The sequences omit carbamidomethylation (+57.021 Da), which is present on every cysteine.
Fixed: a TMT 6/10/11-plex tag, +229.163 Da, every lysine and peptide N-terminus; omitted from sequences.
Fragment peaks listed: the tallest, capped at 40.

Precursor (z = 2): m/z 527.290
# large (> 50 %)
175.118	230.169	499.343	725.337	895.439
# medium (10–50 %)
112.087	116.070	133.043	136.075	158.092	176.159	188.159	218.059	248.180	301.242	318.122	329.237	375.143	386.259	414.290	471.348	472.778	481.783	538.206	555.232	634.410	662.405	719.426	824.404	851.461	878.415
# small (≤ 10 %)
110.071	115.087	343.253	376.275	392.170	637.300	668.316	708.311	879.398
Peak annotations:
mz,ion
230.169,whole tag
499.343,b3
175.118,y1
725.337,y6
719.426,b5
662.405,b4
136.075,immonium Y
301.242,a1
133.043,immonium C(cam)
158.092,y1-NH3
386.259,b2
329.237,b1
375.143,y3-NH3
318.122,y2-NH3
112.087,immonium R-NH3
471.348,a3
538.206,y4-NH3
218.059,int. GC
634.410,a4
555.232,y4
392.170,y3
708.311,y6-NH3
668.316,y5
First choice: VGLYGCR - 99%
Elemental formula: C43[13C]4H77N12[15N]O12S | Share of listed intensity explained: 70% | Bonds covered: 6 of 6 | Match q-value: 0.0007

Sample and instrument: Material from Nematostella vectensis was analysed. Recorded for this sample: material: decellularized mesoglea (extracellular matrix). The digest was prepared with trypsin. These spectra were measured on Q Exactive.